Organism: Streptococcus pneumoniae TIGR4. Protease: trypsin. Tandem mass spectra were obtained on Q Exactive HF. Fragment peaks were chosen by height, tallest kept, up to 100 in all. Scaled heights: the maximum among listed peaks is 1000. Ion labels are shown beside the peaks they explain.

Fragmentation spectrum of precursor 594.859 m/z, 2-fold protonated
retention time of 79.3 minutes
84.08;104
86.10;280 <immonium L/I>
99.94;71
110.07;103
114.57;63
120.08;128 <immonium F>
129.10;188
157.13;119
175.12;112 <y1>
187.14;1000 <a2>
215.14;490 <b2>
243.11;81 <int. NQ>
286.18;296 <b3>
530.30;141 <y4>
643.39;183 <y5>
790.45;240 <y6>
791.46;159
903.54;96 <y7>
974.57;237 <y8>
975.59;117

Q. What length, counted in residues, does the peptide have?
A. A total of 10 residues.

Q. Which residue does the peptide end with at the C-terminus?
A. That is arginine (R).

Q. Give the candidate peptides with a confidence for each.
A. TIAIFINQLR
Certainty: 0.99

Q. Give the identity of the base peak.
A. The peak at m/z 187.14 is the ion a2, which here means the first 2 residues (TI), charge 1+, minus CO.

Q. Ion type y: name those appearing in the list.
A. y1, y4, y5, y6, y7 and y8.